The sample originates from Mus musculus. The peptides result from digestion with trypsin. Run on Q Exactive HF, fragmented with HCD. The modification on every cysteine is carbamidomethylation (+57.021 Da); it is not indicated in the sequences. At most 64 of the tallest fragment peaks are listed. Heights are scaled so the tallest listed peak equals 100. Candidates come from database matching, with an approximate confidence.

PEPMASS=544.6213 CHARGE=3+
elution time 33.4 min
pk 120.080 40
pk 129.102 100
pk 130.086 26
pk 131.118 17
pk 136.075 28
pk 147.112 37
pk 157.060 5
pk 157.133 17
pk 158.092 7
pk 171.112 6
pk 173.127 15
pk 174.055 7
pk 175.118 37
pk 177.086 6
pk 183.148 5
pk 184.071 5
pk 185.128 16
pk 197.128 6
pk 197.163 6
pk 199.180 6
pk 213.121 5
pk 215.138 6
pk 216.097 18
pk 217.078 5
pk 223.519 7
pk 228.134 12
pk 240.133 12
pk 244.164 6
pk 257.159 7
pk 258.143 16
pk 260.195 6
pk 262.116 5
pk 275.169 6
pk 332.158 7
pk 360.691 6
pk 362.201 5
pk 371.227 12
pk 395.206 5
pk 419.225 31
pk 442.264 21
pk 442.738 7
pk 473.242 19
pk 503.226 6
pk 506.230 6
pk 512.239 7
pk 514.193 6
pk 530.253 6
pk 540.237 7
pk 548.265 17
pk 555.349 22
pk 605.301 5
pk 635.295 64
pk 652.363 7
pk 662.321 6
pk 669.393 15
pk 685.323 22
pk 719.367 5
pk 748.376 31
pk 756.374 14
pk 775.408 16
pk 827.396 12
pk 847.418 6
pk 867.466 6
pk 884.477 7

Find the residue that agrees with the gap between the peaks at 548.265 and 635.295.
Subtraction gives 87.030, which matches the residue mass of serine (S) (87.032).

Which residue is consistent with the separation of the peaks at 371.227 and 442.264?
The residue mass of alanine (A) is 71.037, which matches the gap of 71.037.

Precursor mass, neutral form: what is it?
Take the m/z, subtract 1.00728, multiply what remains by 3, and you get 1630.842 Da.

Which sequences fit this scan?
KLEALNSQLSEGSQK
Match probability: 99%

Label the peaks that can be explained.
129.10 y1-18 | 635.30 y6 | 147.11 y1 | 748.38 y7 | 419.23 y4 | 130.09 y1-17 | 555.35 b5 | 442.26 b4 | 548.27 y5 | 258.14 y2-17 | 669.39 b6 | 371.23 b3 | 652.36 b6-17 | 884.48 b8 | 257.16 y2-18 | 442.74 b8^2+ | 867.47 b8-17 | 275.17 y2 | 530.25 y5-18 | 213.12 b4-17^2+ | 362.20 y3